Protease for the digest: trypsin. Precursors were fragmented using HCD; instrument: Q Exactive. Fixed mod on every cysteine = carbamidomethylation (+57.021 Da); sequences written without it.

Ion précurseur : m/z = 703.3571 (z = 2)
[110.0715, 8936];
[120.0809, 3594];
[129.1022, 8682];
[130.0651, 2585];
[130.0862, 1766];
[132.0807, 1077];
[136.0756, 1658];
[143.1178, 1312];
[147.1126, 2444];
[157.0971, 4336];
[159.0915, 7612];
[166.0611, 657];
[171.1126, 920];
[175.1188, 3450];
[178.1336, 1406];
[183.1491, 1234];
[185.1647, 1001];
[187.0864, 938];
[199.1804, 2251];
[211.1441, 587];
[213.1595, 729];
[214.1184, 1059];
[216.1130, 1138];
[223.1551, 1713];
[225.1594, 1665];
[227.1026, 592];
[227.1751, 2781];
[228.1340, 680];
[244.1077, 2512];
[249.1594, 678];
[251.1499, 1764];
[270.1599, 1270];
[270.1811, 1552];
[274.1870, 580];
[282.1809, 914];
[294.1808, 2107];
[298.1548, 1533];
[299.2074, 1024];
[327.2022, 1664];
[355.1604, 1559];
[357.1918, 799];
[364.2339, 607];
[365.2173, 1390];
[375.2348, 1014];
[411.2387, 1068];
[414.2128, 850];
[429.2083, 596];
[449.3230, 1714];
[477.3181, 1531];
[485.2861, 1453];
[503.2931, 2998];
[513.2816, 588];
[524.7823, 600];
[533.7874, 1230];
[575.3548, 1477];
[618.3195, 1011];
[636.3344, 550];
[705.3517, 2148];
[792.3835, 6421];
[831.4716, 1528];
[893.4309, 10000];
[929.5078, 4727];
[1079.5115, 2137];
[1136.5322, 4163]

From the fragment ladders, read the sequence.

A neutral mass of 1404.700 Da follows from the precursor at m/z 703.3571 with charge 2+.

y series, C-terminal residue first, counted from water plus a proton (19.018):
y1 175.1188: +156.1010 = R
y2 274.1870: +99.0682 = V
y3 375.2348: +101.0478 = T
y4 503.2931: +128.0583 = Q
y5 618.3195: +115.0264 = D
y6 705.3517: +87.0322 = S
y7 792.3835: +87.0318 = S
y8 893.4309: +101.0474 = T
y9 1079.5115: +186.0806 = W
y10 1136.5322: +57.0207 = G
Going from the last y ion to the whole peptide (MH+): 269.17 = a gap consistent with L/I + R

b ions, from the N-terminus, starting at a proton (1.007):
b? 157.0971: +156.0898 = a gap consistent with R, or G + V
b? 270.1811: +113.0840 = L/I
b? 327.2022: +57.0211 = G
b? 513.2816: +186.0794 = W

Sequence with mass gaps: [gap 156.0898]LGWTSSDQTVR. Mass does not tell L from I, so L stands for either.

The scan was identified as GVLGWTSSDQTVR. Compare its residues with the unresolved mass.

GV weighs 156.090, for the gap of 156.0898.
Peptide mass: 1404.700 Da (calculated).

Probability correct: 0.99
Peak labels: 175.1188 y1+, 274.1870 y2+, 375.2348 y3+, 503.2931 y4+, 618.3195 y5+, 705.3517 y6+, 792.3835 y7+, 893.4309 y8+, 1079.5115 y9+, 1136.5322 y10+, 157.0971 b2+, 270.1811 b3+, 327.2022 b4+, 513.2816 b5+, 485.2861 y4-H2O+, 129.1022 a2+, 299.2074 a4+, 143.1178 internal LG-CO, 171.1126 internal LG, 185.1647 internal VL-CO, 213.1595 internal VL, 216.1130 internal GW-CO, 244.1077 internal GW, 357.1918 internal LGW, 159.0915 imm. W